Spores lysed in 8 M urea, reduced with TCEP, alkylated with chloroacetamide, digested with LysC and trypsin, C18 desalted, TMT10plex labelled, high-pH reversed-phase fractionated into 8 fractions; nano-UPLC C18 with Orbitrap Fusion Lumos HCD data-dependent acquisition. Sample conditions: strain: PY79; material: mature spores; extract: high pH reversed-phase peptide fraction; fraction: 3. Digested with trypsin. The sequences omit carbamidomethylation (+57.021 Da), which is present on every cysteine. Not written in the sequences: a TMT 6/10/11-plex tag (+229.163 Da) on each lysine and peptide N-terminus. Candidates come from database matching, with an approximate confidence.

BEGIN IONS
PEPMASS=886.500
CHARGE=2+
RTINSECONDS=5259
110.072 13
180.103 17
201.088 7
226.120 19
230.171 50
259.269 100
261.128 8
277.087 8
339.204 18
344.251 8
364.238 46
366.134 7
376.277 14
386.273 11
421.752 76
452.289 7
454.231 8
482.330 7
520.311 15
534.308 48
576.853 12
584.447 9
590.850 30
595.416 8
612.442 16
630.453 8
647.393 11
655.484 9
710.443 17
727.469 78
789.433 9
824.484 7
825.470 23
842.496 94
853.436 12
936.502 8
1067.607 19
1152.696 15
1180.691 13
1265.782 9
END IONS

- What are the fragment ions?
  y3 +M[+15.9949]EA 366.134 | b1 +R 386.273 | b3 +LL 612.442 | b4 +N[+0.9840] 727.469 | b5 +D 842.496 | b7 +PQ 1067.607 | b7^2+ 534.308 | b8 +L 1180.691 | b8^2+ 590.850 | b9^2+ +I 647.393 | y2-H2O 201.088 | b2-NH3 482.330 | b3-NH3 595.416 | b4-NH3 710.443 | b5-H2O 824.484 | b5-NH3 825.470 | a3 584.447 | a8 1152.696 | PQ internal 226.120 | LM[+15.9949] internal 261.128 | M[+15.9949]E internal 277.087 | PQL internal 339.204 | PQLI internal 452.289 | DPQL internal 454.231 | whole tag 230.171

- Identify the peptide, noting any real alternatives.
  RLLN[+0.9840]DPQLILM[+15.9949]EA
Confidence in the match: confident